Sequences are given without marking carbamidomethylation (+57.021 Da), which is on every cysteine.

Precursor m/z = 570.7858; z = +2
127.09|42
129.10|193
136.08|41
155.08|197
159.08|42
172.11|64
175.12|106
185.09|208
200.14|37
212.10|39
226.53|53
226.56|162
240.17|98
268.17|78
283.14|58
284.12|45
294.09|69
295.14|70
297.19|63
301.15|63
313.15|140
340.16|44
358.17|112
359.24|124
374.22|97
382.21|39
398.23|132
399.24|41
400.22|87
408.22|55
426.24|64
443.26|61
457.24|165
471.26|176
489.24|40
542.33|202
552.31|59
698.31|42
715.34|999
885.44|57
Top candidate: TGPGIPEDAQR (99%)
Molecular formula: C47H77N15O18
Theoretical neutral mass: 1139.5571 Da
Matched intensity: 49%
Bonds covered: 7 of 10
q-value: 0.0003
Peptide ends: one end was not made by the enzyme
Residues the ladder does not order: T1-G2, P6-E7, A9-Q10
What each peak is: 127.09 internal-GP-CO, 155.08 internal-GP, 159.08 b2+, 175.12 y1+, 212.10 internal-GPG, 268.17 internal-PGI, 295.14 b4-H2O+, 313.15 b4+, 358.17 y6++, 374.22 y3+, 408.22 b5-H2O+, 426.24 b5+, 489.24 y4+, 698.31 y6-NH3+, 715.34 y6+, 885.44 y8+

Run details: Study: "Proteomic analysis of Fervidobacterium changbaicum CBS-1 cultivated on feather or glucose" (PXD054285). Derived from Fervidobacterium changbaicum. Experimental condition: strain: CBS-1; genome: CP026721. For digestion, trypsin was used. For these measurements the instrument was Orbitrap Exploris 480.